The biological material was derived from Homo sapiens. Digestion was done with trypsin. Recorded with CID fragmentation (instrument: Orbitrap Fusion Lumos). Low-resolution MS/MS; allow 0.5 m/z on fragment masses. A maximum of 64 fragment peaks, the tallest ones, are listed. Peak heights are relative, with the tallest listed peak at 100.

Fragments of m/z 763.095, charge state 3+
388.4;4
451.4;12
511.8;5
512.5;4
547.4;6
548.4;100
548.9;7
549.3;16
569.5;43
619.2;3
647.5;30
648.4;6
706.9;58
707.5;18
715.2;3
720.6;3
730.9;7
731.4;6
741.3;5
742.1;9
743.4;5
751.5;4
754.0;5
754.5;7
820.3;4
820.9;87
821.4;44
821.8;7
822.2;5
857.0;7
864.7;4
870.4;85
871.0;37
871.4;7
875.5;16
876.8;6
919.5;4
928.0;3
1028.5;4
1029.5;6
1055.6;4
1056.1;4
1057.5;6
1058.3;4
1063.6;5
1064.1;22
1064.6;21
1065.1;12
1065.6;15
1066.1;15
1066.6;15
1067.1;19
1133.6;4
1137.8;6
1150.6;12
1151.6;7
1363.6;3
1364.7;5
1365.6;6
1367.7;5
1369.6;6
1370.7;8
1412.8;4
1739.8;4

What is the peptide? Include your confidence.
(tmtpro)-EK(tmtpro)GVDC(cam)DIDVPK(tmtpro)
Chance of being right: 99%
Other possibilities: none found

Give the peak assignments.
y1 at 451.4, b4^2 at 511.8, y2 at 548.4, b5^2 at 569.5, y3 at 647.5, y3 M+1 at 648.4, b7^2 at 706.9, b8-H2O^2 at 754.5, b9^2 at 820.9, b10^2 at 870.4, y5 at 875.5, y7-NH3 at 1133.6, b5 at 1137.8, y7 at 1150.6, y7 M+1 at 1151.6, y9 at 1364.7, b7 at 1412.8

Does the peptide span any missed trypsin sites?
1 found, after K2.

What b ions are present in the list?
b4, b5, b7, b9 and b10.

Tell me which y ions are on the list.
y1, y2, y3, y5, y7 and y9.

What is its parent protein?
Tyrosine-protein phosphatase non-receptor type 11 (PTPN11, Q06124), residues 481 to 492.